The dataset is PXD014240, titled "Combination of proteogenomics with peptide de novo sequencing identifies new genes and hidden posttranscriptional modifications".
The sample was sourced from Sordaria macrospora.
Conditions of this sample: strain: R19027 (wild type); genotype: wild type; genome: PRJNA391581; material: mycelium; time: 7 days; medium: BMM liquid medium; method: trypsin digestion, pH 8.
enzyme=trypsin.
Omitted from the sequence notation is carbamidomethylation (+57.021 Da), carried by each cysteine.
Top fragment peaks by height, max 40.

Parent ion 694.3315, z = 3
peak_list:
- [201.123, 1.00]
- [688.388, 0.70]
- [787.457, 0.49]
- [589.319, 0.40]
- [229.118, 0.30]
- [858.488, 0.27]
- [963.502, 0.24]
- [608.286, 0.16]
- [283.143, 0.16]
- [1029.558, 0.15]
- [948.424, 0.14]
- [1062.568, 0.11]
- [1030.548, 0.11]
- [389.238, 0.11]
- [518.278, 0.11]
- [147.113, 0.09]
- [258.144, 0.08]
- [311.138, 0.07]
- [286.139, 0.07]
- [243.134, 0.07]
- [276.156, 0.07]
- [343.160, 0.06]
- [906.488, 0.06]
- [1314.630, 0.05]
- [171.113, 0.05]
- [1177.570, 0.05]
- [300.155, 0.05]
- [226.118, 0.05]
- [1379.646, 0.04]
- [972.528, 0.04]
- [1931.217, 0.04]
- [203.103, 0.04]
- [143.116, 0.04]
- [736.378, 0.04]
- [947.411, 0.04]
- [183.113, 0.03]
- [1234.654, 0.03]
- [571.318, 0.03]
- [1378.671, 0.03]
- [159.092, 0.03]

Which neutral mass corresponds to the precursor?
Take the m/z, subtract 1.00728, multiply what remains by 3, and you get 2079.973 Da.

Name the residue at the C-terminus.
K, lysine.

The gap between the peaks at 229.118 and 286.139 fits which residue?
The gap is 57.021, which matches glycine (G), residue mass 57.021.

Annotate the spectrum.
int(LG-CO) at 143.116, y1 at 147.113, int(LG) at 171.113, a2 at 201.123, int(TT) at 203.103, b2 at 229.118, int(EL) at 243.134, a3 at 258.144, y2 at 276.156, b3 at 286.139, int(VAE) at 300.155, b4 at 343.160, y3 at 389.238, y4 at 518.278, y5-H2O at 571.318, y5 at 589.319, y6 at 688.388, y7 at 787.457, y8 at 858.488, y9 at 972.528, y10 at 1029.558, y13 at 1378.671

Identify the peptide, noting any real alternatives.
DLGGSATTSDM[Oxidation]GNAVVAELEK
Confidence: very high
Also possible: none